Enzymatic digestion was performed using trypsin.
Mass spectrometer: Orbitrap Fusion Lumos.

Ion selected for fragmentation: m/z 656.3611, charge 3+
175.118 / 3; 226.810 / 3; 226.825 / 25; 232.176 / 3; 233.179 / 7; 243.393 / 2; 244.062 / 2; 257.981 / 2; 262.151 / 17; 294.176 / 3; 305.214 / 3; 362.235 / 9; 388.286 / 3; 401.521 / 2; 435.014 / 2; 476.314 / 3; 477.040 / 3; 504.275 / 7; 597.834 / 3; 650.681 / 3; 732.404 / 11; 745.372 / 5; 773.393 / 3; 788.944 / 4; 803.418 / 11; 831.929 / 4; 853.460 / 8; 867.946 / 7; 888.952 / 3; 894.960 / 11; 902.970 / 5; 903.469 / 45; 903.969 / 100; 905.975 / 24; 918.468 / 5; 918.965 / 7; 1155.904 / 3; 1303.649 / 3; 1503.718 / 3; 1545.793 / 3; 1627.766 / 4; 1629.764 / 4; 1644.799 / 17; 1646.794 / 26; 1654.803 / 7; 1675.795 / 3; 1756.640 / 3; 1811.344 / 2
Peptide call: (tmtpro)-GPQGEEK(tmtpro)EIESR
How sure: very high, 99%
Mods: a TMTpro tag on the N-terminus and a TMTpro tag on K7
Elemental formula: C71[13C]14H141N19[15N]4O29
Precursor mass error: -0.1 ppm
Share of listed intensity explained: 18%
Backbone bonds with an ion: 6 of 11
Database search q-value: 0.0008
Order not fixed by the main ion series: P2-E5, E6-E8
Identified fragments:
175.118  y1
262.151  y2
504.275  y4
597.834  y7(2+)
803.418  y11(2+)
362.235  b1
732.404  b8(2+)
788.944  b9(2+)
853.460  b10(2+)
650.681  prec-NH3(3+)
305.214  intact tag